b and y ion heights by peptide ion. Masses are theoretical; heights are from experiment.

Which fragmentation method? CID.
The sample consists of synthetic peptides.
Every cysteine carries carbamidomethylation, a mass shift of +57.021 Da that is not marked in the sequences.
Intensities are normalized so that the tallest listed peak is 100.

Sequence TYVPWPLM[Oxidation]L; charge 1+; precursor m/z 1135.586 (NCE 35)
489.274, 36 [y4]
675.353, 2 [y5]
772.406, 100 [y6]
857.456, 3 [b7]
871.475, 10 [y7]
1004.491, 12 [b8]

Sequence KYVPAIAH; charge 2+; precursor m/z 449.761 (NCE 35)
156.077, 27 [y1]
227.114, 14 [y2]
254.648, 2 [y5^2]
292.166, 11 [b2]
340.198, 4 [y3]
372.226, 6 [b7^2]
391.234, 32 [b3]
411.235, 4 [y4]
508.288, 100 [y5]
559.324, 3 [b5]
607.356, 48 [y6]
672.408, 12 [b6]
743.445, 41 [b7]
770.420, 78 [y7]

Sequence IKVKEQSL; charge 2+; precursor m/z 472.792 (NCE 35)
219.134, 6 [y2]
242.186, 19 [b2]
341.255, 9 [b3]
347.193, 2 [y3]
352.203, 1 [y6^2]
407.245, 18 [b7^2]
416.250, 100 [y7^2]
598.392, 3 [b5]
604.330, 16 [y5]
703.398, 91 [y6]
726.451, 7 [b6]
813.483, 4 [b7]
831.493, 6 [y7]

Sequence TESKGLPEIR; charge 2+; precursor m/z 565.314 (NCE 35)
175.119, 8 [y1]
231.098, 8 [b2]
288.203, 100 [y2]
318.130, 4 [b3]
357.195, 2 [b7^2]
406.753, 9 [y7^2]
446.225, 5 [b4]
450.269, 96 [y8^2]
478.258, 3 [b9^2]
503.246, 4 [b5]
514.298, 54 [y4]
616.330, 20 [b6]
627.382, 13 [y5]
684.404, 82 [y6]
713.383, 1 [b7]
812.499, 6 [y7]
842.425, 42 [b8]
899.531, 17 [y8]
955.509, 5 [b9]

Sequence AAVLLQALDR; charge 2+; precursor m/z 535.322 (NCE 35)
175.119, 9 [y1]
242.150, 34 [b3]
290.146, 56 [y2]
355.234, 44 [b4]
358.208, 2 [y6^2]
403.230, 36 [y3]
414.751, 6 [y7^2]
464.285, 58 [y8^2]
468.318, 68 [b5]
474.267, 59 [y4]
499.803, 2 [y9^2]
596.377, 31 [b6]
602.326, 100 [y5]
667.414, 26 [b7]
715.410, 91 [y6]
780.498, 44 [b8]
828.494, 52 [y7]
895.525, 9 [b9]
927.562, 9 [y8]